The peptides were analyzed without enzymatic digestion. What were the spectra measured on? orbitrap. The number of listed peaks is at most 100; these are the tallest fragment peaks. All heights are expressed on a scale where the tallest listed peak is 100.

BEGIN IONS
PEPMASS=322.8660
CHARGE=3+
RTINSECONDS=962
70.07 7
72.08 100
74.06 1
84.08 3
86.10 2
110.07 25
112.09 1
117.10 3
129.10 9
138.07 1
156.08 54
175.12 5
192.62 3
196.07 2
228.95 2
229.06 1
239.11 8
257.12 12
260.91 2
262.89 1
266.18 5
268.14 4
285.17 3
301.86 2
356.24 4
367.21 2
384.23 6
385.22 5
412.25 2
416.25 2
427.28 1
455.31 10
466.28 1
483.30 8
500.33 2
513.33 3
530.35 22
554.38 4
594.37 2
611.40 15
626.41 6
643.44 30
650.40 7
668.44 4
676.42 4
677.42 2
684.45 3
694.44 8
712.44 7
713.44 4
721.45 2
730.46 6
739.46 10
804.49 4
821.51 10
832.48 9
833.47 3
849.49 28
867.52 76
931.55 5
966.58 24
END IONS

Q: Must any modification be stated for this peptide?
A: No.

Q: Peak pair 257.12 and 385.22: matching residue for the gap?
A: Difference 128.10, in line with lysine (K) (residue mass 128.09).

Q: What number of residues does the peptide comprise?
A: It contains 8 residues.

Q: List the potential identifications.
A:
1. VQRVVKTH (confidence 99%)

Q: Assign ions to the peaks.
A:
mz,ion
72.08,imm V
74.06,imm T
84.08,imm K-NH3
110.07,imm H
112.09,imm R-NH3
138.07,y1-H2O
156.08,y1
192.62,b3^2
239.11,y2-H2O
257.12,y2
285.17,internal QR
356.24,a3
367.21,b3-NH3
384.23,b3
385.22,y3
455.31,a4
466.28,b4-NH3
483.30,b4
721.45,y6-H2O
739.46,y6
867.52,y7
966.58,precursor

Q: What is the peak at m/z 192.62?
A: m/z 192.62 is assigned as b3^2, that is, the first 3 residues (VQR), charge 2+.

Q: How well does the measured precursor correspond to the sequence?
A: The mass error is -0.9 ppm, as the calculated m/z is 322.8663.

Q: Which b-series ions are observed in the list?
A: b3 and b4.

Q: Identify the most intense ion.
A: It is imm V at m/z 72.08: the immonium ion of valine.